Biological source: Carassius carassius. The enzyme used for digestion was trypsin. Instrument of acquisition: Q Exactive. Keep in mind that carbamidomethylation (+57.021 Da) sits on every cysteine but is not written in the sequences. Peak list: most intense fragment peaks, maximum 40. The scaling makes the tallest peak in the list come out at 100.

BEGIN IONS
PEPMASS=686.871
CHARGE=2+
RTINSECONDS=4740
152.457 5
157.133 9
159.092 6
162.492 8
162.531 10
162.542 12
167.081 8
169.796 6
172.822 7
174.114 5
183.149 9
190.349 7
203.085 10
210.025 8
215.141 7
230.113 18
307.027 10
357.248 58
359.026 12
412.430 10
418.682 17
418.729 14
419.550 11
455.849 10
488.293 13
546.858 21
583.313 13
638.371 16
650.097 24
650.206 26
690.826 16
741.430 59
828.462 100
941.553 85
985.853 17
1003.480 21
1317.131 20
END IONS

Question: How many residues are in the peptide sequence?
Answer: Residue count: 13.

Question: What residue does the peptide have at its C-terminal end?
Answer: Lysine (K).

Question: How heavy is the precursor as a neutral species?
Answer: Applying (m/z − 1.00728) × 2 yields 1371.727 Da.

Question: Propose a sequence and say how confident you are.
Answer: MATQLSGPVMPIK 0.99

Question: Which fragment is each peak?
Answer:
b2+: 203.085
internal-TQ: 230.113
y3+: 357.248
y4+: 488.293
y7+: 741.430
y8+: 828.462
y9+: 941.553

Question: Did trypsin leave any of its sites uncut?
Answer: No, none.

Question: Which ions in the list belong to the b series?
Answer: b2.

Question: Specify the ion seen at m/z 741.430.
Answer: The m/z 741.430 peak is y7+, meaning the last 7 residues (GPVMPIK), charge 1+.